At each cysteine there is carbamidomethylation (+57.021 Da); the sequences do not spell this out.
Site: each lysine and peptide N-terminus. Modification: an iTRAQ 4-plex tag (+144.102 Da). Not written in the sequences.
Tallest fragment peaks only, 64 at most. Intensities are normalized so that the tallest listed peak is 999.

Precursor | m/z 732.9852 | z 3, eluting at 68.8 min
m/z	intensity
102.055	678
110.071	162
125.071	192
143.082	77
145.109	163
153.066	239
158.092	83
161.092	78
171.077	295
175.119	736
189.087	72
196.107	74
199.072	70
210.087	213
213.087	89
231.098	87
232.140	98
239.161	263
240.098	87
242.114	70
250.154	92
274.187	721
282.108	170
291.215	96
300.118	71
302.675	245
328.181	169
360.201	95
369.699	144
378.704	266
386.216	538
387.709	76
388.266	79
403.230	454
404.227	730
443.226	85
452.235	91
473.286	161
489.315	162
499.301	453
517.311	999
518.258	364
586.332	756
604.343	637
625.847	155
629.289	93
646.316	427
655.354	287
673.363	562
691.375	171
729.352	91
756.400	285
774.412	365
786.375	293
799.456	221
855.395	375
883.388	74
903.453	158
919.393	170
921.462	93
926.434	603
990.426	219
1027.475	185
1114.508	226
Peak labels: y1 175.119, y2 274.187, y3 403.230, y4 518.258, y5 646.316, b1 232.140, b3 404.227, b4 517.311, b5 604.343, b6 691.375, b8 921.462, y1-NH3 158.092, y5-NH3 629.289, y6-CH4SO 729.352, y7-CH4SO 786.375, y8-H3PO4 919.393, y9-H3PO4 990.426, b3-H2O 386.216, b4-H2O 499.301, b5-H2O 586.332, b6-H2O 673.363, b7-H2O 774.412, b8-H2O 903.453, a4 489.315, int ST-CO 161.092, int ST-H2O 171.077, int ST 189.087, int TE-H2O 213.087, int TE 231.098, imm E 102.055, intact tag 145.109
Matches:
#1 SATLSSTESTAS[Phospho]GM[Oxidation]QDEVR	0.90
Mods: phosphorylation on S12 and oxidation on M14 | Molecular formula: C80[13C]3H142N24[15N]O40PS | Matched intensity: 66% | Measured neutral mass: 2195.934 Da | Residues the ladder does not order: A2-T3, T7-E8, S9-M14

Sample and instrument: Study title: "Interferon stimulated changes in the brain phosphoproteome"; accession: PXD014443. In terms of species, the sample is from Mus musculus. Sample details: material: primary astrocytes; extract: singly phosphorylated peptides; fraction: 2. Cleavage enzyme: trypsin. Source instrument: Q Exactive.